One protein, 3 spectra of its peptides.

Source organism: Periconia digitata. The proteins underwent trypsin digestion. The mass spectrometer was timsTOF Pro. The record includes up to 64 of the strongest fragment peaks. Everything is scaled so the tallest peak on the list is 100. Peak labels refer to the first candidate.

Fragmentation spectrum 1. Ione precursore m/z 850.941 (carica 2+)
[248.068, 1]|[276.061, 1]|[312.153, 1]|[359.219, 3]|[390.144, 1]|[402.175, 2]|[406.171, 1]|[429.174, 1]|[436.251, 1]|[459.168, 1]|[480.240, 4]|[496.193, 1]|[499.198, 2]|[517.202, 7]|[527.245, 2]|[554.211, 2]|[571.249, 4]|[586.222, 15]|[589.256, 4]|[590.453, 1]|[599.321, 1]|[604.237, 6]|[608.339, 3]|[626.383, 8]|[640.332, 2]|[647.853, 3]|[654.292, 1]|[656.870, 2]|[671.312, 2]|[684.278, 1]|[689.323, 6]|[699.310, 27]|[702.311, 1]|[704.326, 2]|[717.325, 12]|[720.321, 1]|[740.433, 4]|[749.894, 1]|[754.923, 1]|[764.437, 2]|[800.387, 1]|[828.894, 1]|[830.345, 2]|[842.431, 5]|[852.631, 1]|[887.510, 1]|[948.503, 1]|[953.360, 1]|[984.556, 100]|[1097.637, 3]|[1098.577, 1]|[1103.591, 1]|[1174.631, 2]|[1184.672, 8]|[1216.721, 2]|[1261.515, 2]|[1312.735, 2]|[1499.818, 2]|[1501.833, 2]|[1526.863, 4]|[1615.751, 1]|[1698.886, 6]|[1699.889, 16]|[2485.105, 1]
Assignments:
| m/z | ion |
|---|---|
| 248.07 | a2 |
| 276.06 | b2 |
| 402.18 | int C[+57.0215]LQ |
| 499.20 | b4-H2O |
| 517.20 | b4 |
| 586.22 | b5-H2O |
| 604.24 | b5 |
| 626.38 | y6 |
| 647.85 | y12-H2O++ |
| 656.87 | y12++ |
| 689.32 | a6 |
| 699.31 | b6-H2O |
| 717.33 | b6 |
| 740.43 | y7 |
| 842.43 | parent-NH3++ |
| 887.51 | y8 |
| 984.56 | y9 |
| 1097.64 | y10 |
| 1184.67 | y11 |
| 1312.74 | y12 |
Call: DC[+57.0215]LQSIPFNPAVAIR, probability 99%

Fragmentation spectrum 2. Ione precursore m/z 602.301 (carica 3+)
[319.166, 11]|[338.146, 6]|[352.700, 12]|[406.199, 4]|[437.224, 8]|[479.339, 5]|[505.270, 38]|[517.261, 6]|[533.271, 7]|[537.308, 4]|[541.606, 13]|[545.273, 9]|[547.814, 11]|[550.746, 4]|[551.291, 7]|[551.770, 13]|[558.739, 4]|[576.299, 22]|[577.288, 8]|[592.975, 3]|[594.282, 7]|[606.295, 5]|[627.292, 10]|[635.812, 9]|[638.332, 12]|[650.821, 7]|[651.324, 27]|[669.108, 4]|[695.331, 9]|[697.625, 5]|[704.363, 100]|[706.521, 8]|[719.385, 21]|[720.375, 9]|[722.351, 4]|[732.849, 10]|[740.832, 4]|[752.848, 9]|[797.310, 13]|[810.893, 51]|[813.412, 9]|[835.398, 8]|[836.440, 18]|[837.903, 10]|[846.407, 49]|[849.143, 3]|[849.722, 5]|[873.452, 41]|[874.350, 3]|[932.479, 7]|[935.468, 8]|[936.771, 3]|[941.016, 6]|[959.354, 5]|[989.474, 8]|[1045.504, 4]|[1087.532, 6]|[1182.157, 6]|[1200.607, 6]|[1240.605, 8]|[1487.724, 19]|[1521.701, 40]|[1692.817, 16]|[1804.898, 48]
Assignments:
| m/z | ion |
|---|---|
| 319.17 | y3 |
| 406.20 | y4 |
| 437.22 | b10++ |
| 505.27 | y5 |
| 576.30 | y6 |
| 606.30 | b13-H2O++ |
| 627.29 | y13-NH3++ |
| 635.81 | y13++ |
| 650.82 | b14++ |
| 695.33 | y14-H2O++ |
| 704.36 | y7 |
| 719.39 | b8 |
| 732.85 | y15++ |
| 752.85 | y16-NH3++ |
| 810.89 | y17++ |
| 835.40 | y8 |
| 837.90 | y18-NH3++ |
| 846.41 | y18++ |
| 873.45 | b10 |
| 932.48 | y9 |
| 989.47 | y10 |
| 1521.70 | y16 |
| 1804.90 | parent |
Call: IAVGGHPSPGPMQAVSGSR, probability 99%

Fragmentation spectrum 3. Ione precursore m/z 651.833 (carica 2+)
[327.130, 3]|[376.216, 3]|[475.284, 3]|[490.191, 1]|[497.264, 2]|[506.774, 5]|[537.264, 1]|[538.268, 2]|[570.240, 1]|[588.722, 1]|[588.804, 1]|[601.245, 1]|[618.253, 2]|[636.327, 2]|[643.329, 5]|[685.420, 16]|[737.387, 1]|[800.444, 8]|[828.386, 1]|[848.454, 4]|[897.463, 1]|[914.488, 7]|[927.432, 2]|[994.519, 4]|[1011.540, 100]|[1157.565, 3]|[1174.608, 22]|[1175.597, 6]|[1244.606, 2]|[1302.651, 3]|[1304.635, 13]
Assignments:
| m/z | ion |
|---|---|
| 327.13 | int PND |
| 376.22 | y3 |
| 475.28 | y4 |
| 490.19 | int YPND |
| 497.26 | y9-H2O++ |
| 537.26 | int PNDPI |
| 618.25 | b6 |
| 636.33 | int PNDPIV |
| 685.42 | y6 |
| 800.44 | y7 |
| 828.39 | b8 |
| 897.46 | y8-NH3 |
| 914.49 | y8 |
| 994.52 | y9-NH3 |
| 1011.54 | y9 |
| 1174.61 | y10 |
Call: GAYPNDPIVTQK, probability 99%

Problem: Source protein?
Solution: Tail specific protease domain-containing protein (PDIGIT_LOCUS6652, A0A9W4XIW2).

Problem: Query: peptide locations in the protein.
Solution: DCLQSIPFNPAVAIR (65-79), GAYPNDPIVTQK (362-373), IAVGGHPSPGPMQAVSGSR (603-621).

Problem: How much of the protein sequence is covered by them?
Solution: 46 of its 871 residues (5%).